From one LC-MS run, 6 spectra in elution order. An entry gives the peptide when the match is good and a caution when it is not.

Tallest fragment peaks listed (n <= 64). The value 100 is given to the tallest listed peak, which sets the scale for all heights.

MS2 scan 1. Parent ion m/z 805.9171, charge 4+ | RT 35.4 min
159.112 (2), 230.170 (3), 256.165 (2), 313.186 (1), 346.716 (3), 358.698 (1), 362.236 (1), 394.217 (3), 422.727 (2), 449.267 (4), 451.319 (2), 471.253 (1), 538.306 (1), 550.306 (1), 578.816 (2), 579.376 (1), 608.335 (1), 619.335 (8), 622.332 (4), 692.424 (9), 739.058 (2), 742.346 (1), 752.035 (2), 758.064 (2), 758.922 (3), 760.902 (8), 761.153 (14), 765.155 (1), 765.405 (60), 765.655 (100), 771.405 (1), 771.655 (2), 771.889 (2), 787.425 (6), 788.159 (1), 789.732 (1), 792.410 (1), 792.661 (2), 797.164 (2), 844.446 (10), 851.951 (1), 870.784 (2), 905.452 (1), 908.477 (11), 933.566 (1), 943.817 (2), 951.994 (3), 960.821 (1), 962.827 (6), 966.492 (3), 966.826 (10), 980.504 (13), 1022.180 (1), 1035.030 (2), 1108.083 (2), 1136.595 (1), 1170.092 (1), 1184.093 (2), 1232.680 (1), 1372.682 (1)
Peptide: (tmtpro)-GEAGPAGPTGPAGEC(cam)SVPPRSAFSAK(tmtpro)R picked at isotope +1
Conf.: low
Competing matches: nothing close
Peak annotations: 362.236: b1 | 619.335: b4 | 787.425: b6 | 844.446: b7

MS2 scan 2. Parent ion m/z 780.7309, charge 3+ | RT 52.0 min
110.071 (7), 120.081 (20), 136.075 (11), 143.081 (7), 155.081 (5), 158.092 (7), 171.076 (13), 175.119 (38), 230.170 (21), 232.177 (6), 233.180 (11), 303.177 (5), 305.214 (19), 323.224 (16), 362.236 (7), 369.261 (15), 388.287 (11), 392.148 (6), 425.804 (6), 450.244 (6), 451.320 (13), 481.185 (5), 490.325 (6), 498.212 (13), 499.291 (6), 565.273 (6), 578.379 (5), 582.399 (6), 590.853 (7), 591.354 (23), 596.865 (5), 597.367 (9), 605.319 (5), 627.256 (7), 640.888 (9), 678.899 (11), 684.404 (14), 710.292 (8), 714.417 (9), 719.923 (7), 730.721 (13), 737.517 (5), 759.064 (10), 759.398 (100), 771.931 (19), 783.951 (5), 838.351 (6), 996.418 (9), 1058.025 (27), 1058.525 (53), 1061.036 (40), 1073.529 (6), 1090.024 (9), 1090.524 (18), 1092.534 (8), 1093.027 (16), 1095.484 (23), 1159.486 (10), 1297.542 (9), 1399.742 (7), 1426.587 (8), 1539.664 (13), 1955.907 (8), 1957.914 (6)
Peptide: (tmtpro)-K(tmtpro)LESDVSAQM(ox)EYC(cam)R
Conf.: high
Competing matches: nothing close
Molecular formula: C86[13C]14H164N22[15N]4O33S2; Precursor mass error: -1.6 ppm; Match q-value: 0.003; Peptide ends: one end was not made by the enzyme
Peak annotations: 175.119: y1 | 498.212: y3 | 627.256: y4 | 1159.486: y9 | 737.517: b1 | 369.261: b1++ | 425.804: b2++ | 490.325: b3++ | 591.354: b5++ | 640.888: b6++ | 684.404: b7++ | 719.923: b8++ | 783.951: b9++ | 158.092: y1-NH3 | 481.185: y3-NH3 | 710.292: y5-CH4SO | 838.351: y6-CH4SO | 996.418: y8-CH4SO | 1095.484: y9-CH4SO | 1297.542: y11-CH4SO | 1426.587: y12-CH4SO | 1539.664: y13-CH4SO | 759.398: prec-CH4SO+++ | 136.075: Y immonium | 305.214: cleaved tag

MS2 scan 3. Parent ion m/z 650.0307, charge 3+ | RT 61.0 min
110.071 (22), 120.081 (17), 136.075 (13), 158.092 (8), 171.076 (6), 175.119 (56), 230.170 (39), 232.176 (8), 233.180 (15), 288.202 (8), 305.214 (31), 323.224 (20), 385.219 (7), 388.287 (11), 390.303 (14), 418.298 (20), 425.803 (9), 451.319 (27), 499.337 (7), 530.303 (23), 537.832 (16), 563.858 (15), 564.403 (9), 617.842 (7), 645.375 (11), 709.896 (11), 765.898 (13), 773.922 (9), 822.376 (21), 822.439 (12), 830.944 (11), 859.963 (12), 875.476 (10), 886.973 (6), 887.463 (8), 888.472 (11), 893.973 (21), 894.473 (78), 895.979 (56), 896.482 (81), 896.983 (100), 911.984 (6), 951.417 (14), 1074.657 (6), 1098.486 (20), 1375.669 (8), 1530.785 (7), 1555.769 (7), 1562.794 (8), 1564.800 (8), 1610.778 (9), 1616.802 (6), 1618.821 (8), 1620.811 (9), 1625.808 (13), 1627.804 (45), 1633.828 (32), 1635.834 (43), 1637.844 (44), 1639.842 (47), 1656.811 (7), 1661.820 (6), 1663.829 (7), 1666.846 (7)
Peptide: (tmtpro)-IK(tmtpro)FEM(diox)EQNLR
Conf.: fairly high
Competing matches: nothing close
Molecular formula: C73[13C]14H144N18[15N]4O25S; Precursor mass error: -2.2 ppm; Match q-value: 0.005
Peak annotations: 175.119: y1 | 288.202: y2 | 530.303: y4 | 822.376: y6 | 951.417: y7 | 1098.486: y8 | 1530.785: y9 | 765.898: y9++ | 418.298: b1 | 425.803: b2++ | 499.337: b3++ | 563.858: b4++ | 645.375: b5++ | 709.896: b6++ | 773.922: b7++ | 830.944: b8++ | 158.092: y1-NH3 | 385.219: y3-NH3 | 822.439: b8-NH3++ | 390.303: a1 | 120.081: F immonium | 305.214: cleaved tag

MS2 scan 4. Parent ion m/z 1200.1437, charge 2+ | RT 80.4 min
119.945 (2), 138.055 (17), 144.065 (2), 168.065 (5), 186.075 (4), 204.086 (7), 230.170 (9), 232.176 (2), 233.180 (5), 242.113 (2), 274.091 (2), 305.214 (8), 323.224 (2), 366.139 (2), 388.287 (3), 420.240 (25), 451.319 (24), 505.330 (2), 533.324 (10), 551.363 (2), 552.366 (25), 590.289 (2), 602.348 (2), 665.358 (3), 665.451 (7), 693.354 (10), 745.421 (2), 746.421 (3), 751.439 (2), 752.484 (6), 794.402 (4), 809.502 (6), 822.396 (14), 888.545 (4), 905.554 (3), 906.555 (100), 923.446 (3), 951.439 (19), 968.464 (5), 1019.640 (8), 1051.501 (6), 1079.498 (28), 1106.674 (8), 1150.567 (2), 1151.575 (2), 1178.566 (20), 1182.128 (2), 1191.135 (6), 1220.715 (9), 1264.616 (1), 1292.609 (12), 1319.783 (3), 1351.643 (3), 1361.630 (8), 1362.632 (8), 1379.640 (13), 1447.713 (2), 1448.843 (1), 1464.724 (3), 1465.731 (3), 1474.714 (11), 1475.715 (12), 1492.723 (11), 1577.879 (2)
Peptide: (tmtpro)-DIC(cam)EEQVNSLPGSITK(tmtpro) picked at isotope +1
Conf.: high
Competing matches: nothing close
Molecular formula: C90[13C]14H174N22[15N]4O35S; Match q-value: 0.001
Peak annotations: 451.319: y1 | 552.366: y2 | 665.451: y3 | 752.484: y4 | 809.502: y5 | 906.555: y6 | 1019.640: y7 | 1106.674: y8 | 1220.715: y9 | 1319.783: y10 | 420.240: b1 | 533.324: b2 | 693.354: b3 | 822.396: b4 | 951.439: b5 | 1079.498: b6 | 1178.566: b7 | 1292.609: b8 | 1379.640: b9 | 1492.723: b10 | 888.545: y6-H2O | 602.348: y9-NH3++ | 1361.630: b9-H2O | 1474.714: b10-H2O | 505.330: a2 | 665.358: a3 | 794.402: a4 | 923.446: a5 | 1051.501: a6 | 1150.567: a7 | 1264.616: a8 | 1351.643: a9 | 1464.724: a10 | 1191.135: prec-NH3++ | 242.113: int. PGS | 305.214: cleaved tag | 1151.575: a7 M+1 | 1362.632: b9-H2O M+1 | 1465.731: a10 M+1 | 1475.715: b10-H2O M+1

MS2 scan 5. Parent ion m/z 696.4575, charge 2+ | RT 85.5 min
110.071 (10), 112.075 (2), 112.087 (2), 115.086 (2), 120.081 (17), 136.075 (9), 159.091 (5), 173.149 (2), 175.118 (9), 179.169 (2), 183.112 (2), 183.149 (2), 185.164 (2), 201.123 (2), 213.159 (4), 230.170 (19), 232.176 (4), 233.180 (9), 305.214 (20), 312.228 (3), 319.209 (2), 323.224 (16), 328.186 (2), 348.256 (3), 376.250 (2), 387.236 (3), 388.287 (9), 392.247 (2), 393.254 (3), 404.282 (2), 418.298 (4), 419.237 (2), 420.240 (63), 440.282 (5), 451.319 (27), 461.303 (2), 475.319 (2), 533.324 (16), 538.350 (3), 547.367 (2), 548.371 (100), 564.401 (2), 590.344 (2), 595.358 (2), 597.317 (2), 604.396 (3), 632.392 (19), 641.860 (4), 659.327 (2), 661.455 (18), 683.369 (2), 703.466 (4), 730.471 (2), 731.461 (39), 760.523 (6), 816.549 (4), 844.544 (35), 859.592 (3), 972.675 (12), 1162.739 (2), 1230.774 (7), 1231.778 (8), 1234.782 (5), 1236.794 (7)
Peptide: (tmtpro)-N(deam)LVVIPK(tmtpro)
Conf.: high
Competing matches: nothing close
Molecular formula: C53[13C]14H116N10[15N]4O16; Precursor mass error: -2.9 ppm; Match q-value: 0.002
Peak annotations: 451.319: y1 | 548.371: y2 | 661.455: y3 | 760.523: y4 | 859.592: y5 | 972.675: y6 | 420.240: b1 | 533.324: b2 | 632.392: b3 | 731.461: b4 | 844.544: b5 | 392.247: a1 | 604.396: a3 | 703.466: a4 | 816.549: a5 | 185.164: int. LV-CO | 213.159: int. LV | 312.228: int. LVV | 305.214: cleaved tag

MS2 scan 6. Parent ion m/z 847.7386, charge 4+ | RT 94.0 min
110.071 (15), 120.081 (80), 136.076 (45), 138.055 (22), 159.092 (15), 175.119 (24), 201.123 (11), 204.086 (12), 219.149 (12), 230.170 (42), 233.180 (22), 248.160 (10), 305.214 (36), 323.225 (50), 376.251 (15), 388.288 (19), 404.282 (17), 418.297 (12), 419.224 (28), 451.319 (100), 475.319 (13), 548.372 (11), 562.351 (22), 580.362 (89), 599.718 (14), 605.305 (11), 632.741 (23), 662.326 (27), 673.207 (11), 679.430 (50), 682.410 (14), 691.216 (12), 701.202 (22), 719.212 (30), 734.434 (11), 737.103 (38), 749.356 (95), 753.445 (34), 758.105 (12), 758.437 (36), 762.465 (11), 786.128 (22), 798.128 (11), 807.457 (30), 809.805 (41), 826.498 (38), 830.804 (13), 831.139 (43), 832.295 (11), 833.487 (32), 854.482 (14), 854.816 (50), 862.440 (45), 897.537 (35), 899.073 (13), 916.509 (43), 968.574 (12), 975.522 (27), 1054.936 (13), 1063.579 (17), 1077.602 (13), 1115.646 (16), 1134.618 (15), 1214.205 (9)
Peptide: (tmtpro)-ATK(tmtpro)E(me)QLK(tmtpro)AVM(ox)DDFAAFVEK(tmtpro)
Conf.: medium
Competing matches: nothing close
Peak annotations: 451.319: y1 | 580.362: y2 | 679.430: y3 | 826.498: y4 | 897.537: y5 | 968.574: y6 | 1115.646: y7 | 376.251: b1 | 899.073: b8++ | 599.718: b8+++ | 632.741: b9+++ | 758.437: b12+++ | 807.457: b13+++ | 831.139: b14+++ | 854.816: b15+++ | 562.351: y2-H2O | 120.081: F immonium | 305.214: cleaved tag

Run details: This sample is of Homo sapiens origin. The enzyme used for digestion was trypsin. Mass spectrometer Orbitrap Exploris 480, fragmentation HCD.